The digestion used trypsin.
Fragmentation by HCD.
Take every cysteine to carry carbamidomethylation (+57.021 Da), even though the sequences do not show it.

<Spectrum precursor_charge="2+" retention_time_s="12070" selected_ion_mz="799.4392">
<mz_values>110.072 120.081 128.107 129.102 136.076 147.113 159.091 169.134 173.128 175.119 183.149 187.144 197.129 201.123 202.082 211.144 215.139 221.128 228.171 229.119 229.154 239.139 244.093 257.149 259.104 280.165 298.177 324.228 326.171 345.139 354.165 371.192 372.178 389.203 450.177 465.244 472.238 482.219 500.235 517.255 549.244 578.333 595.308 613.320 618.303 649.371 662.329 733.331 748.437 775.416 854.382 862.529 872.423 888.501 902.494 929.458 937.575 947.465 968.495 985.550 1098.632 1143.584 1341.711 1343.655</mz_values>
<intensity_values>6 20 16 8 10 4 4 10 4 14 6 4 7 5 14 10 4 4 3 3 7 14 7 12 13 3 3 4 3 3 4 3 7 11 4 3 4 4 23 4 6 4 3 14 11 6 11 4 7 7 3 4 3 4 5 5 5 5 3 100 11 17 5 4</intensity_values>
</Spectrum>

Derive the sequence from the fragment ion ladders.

A neutral mass of 1596.864 Da follows from the precursor at m/z 799.4392 with charge 2+.

In the y series, reading runs from the C-terminus and begins at water plus a proton (19.018):
y1 175.119: +156.101 = R
y3 450.177: +275.058 = a gap that may be C(+57.02) + D (this step gives no order)
y4 549.244: +99.067 = V
y5 662.329: +113.085 = L/I
y6 775.416: +113.087 = L/I
y7 888.501: +113.085 = L/I
y8 985.550: +97.049 = P
y9 1098.632: +113.082 = L/I
y11 1341.711: +243.079 = a gap that may be D + Q, or E + N (this step gives no order)
The whole peptide (MH+) lies 256.16 above the last y ion, matching a gap that may be K + Q (this step gives no order)

b-ion series, N-terminus onward, starting at 1.007 (a proton):
b2 257.149: +256.142 = a gap that may be K + Q (this step gives no order)
b3 372.178: +115.029 = D
b4 500.235: +128.057 = Q
b5 613.320: +113.085 = L/I

Combined: [gap 256.142]DQLPLLLV[gap 275.058]R. These steps give only the mass of each gap. Any L could be I.

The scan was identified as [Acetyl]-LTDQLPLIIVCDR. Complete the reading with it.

The gap of 256.142 is [Acetyl]-LT, calculated 256.142.
The gap of 275.058 is C[Carbamidomethyl]D, calculated 275.058.
The whole peptide comes to 1596.855 Da, against 1596.864 measured.

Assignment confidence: secure
Ions assigned: 128.107 a1; 175.119 y1; 183.149 int LP-CO; 211.144 int LP; 229.154 a2; 239.139 b2-H2O; 244.093 int DQ; 257.149 b2; 324.228 int LPL; 345.139 int TDQ; 354.165 b3-H2O; 372.178 b3; 450.177 y3; 472.238 a4; 482.219 b4-H2O; 500.235 b4; 549.244 y4; 595.308 b5-H2O; 613.320 b5; 662.329 y5; 775.416 y6; 888.501 y7; 985.550 y8; 1098.632 y9; 1341.711 y11